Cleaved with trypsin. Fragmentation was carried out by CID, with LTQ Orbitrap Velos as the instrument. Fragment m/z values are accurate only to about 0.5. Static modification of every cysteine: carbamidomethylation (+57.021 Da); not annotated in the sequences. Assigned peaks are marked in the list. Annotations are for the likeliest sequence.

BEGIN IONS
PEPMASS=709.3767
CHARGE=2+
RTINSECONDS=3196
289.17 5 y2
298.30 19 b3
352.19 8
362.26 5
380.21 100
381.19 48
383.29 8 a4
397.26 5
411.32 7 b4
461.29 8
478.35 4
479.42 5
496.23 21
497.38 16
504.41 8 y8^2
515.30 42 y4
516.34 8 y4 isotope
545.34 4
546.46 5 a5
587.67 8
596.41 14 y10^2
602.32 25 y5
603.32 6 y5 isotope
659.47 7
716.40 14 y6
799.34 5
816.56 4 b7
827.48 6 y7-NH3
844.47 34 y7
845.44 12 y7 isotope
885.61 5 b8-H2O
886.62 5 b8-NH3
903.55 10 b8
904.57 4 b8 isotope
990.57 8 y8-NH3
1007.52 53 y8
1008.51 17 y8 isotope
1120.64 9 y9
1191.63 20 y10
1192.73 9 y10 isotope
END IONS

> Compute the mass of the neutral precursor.
1416.739 Da = 2 × (m/z − 1.00728).

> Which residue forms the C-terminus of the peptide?
R, that is, arginine.

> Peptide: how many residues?
12 residues long.

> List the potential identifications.
IIAIYQNSPENR (99%)